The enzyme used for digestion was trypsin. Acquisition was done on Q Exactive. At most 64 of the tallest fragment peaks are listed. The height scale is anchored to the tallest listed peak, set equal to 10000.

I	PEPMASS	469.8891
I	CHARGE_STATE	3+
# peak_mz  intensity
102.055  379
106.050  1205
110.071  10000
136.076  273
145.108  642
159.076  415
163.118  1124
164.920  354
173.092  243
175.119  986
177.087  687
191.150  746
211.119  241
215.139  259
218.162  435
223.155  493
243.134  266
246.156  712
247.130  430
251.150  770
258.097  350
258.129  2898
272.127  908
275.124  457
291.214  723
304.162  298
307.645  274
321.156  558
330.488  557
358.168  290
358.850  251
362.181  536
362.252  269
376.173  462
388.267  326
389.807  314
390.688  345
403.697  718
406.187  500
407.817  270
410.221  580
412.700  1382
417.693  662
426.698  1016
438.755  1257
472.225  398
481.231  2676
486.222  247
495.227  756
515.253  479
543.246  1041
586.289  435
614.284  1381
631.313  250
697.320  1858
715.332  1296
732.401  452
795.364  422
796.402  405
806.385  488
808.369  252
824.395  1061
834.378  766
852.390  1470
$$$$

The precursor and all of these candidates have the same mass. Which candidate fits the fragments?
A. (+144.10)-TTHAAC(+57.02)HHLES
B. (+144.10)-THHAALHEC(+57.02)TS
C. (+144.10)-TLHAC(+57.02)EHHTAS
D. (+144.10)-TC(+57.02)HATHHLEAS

Answer D: (+144.10)-TC(+57.02)HATHHLEAS.

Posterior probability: 0.99
Marked peaks: 110.07 = imm H, 697.32 = b5-H2O, 852.39 = b6, 614.28 = b4, 715.33 = b5, 106.05 = y1, 824.40 = a6, 543.25 = b3, 426.70 = b6++, 272.13 = b3++, 251.15 = int(HL), 834.38 = b6-H2O, 495.23 = b7++, 246.16 = b1, 177.09 = y2, 417.69 = b6-H2O++, 145.11 = tag ion, 406.19 = b2, 223.16 = int(HL-CO), 515.25 = a3, 376.17 = int(THH), 275.12 = int(HH), 586.29 = a4, 218.16 = a1, 247.13 = int(HH-CO), 159.08 = y2-H2O, 102.06 = imm E, 358.17 = b5++, 307.65 = b4++, 243.13 = int(LE), 215.14 = int(LE-CO), 486.22 = b7-H2O++, 173.09 = int(AT)